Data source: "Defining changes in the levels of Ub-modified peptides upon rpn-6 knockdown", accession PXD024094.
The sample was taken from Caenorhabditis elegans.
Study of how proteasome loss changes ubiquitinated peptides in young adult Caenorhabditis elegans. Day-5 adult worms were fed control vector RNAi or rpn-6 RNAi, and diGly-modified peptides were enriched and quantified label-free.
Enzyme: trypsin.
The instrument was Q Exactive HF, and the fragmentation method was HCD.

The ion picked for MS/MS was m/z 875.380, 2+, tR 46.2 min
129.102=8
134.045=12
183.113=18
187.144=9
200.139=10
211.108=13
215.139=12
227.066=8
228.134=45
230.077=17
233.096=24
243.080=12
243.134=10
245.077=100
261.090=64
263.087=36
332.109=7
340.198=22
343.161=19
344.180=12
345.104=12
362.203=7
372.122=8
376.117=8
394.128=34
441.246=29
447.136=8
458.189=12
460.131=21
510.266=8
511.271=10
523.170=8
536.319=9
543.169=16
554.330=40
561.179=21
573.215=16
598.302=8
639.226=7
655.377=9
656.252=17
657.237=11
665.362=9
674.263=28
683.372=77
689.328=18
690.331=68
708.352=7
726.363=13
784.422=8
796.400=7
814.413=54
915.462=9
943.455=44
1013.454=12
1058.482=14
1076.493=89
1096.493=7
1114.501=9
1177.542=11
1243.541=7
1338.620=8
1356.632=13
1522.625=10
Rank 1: INDDDTPK[GG]TLEMED (0.99)
Modifications: a diglycine remnant of ubiquitin on K8 | Formula: C70H112N18O32S | Intensity explained: 75% | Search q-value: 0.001 | Protein: Small ubiquitin-related modifier (smo-1, P55853) | Location: 64-77 | Protein's organism: Caenorhabditis elegans | Order taken from the database: I1-N2, P7-K8
Ions assigned:
mz,ion
134.045,y1
187.144,internal TL-28
200.139,a2
211.108,b2-17
215.139,internal TL
228.134,b2
230.077,internal ND
233.096,internal EM-28
243.080,internal EM-18
243.134,internal LE
245.077,y2-18
261.090,internal EM
263.087,y2
332.109,internal DDT
340.198,internal PK[GG]
343.161,b3
344.180,internal TLE
345.104,internal NDD
376.117,y3-18
394.128,y3
441.246,internal TPK[GG]
447.136,internal DDDT
458.189,b4
460.131,internal NDDD
523.170,y4
554.330,internal PK[GG]TL
573.215,b5
656.252,b6-18
657.237,b6-17
674.263,b6
683.372,internal PK[GG]TLE
814.413,internal PK[GG]TLEM
1013.454,b8
1058.482,y8-18
1076.493,y8
1096.493,b9-18
1114.501,b9
1177.542,y9
1338.620,b11-18
1356.632,b11
1522.625,y12